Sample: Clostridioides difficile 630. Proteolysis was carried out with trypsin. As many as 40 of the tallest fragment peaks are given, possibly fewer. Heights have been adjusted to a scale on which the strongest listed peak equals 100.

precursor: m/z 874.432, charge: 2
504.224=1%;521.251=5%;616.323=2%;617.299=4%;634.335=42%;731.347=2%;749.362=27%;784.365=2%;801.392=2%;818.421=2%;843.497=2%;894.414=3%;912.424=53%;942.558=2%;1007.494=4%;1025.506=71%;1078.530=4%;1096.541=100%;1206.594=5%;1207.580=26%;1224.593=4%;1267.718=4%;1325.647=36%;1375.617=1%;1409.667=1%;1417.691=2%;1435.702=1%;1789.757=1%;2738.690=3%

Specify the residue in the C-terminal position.
R = arginine.

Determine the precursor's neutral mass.
M = (m/z − 1.00728) × 2 = 1746.849 Da.

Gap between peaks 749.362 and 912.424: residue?
Delta = 163.062; match: tyrosine (Y) (residue mass 163.063).

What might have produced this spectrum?
FFQTQALYDINTMR - secure

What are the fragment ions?
521.251 -> y4 | 634.335 -> y5 | 749.362 -> y6 | 912.424 -> y7 | 1025.506 -> y8 | 1096.541 -> y9 | 1224.593 -> y10 | 1325.647 -> y11 | 504.224 -> y4-NH3 | 616.323 -> y5-H2O | 617.299 -> y5-NH3 | 731.347 -> y6-H2O | 894.414 -> y7-H2O | 1007.494 -> y8-H2O | 1078.530 -> y9-H2O | 1206.594 -> y10-H2O | 1207.580 -> y10-NH3 | 1435.702 -> y12-H2O | 818.421 -> b7-H2O

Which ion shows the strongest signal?
m/z 1096.541 represents y9, namely the last 9 residues (ALYDINTMR), charge 1+.

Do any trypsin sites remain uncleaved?
None present.

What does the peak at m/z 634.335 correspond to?
m/z 634.335: y5, the last 5 residues (INTMR), charge 1+.

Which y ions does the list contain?
y4, y5, y6, y7, y8, y9, y10 and y11.